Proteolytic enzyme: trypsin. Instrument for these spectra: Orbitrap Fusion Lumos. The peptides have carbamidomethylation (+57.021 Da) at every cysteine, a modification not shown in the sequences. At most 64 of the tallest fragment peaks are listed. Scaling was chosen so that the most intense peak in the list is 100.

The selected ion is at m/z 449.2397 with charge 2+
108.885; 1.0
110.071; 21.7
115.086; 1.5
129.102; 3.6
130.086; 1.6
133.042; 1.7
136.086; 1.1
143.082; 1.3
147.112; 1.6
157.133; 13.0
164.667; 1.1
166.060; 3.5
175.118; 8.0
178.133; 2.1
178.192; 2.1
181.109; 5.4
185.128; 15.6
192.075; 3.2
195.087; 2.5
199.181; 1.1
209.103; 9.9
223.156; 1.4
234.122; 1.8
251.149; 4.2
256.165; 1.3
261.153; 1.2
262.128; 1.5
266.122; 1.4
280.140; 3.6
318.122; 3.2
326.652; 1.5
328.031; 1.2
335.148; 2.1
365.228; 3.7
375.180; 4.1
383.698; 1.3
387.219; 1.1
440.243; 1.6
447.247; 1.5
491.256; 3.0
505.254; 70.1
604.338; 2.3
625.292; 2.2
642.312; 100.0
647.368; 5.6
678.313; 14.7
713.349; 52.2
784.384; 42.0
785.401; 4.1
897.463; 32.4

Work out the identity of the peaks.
{"H immonium": 110.071, "int(AA-CO)": 115.086, "C(cam) immonium": 133.042, "int(AA)": 143.082, "a2+": 157.133, "y1+": 175.118, "int(AH-CO)": 181.109, "b2+": 185.128, "int(HG)": 195.087, "int(AH)": 209.103, "b3+": 256.165, "int(AHG)": 266.122, "int(AAH)": 280.140, "y2-NH3+": 318.122, "y2+": 335.148, "y4+": 505.254, "y5-NH3+": 625.292, "y5+": 642.312, "y6+": 713.349, "y7+": 784.384, "p+": 897.463}

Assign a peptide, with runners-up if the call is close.
IAAHGLCR [99%]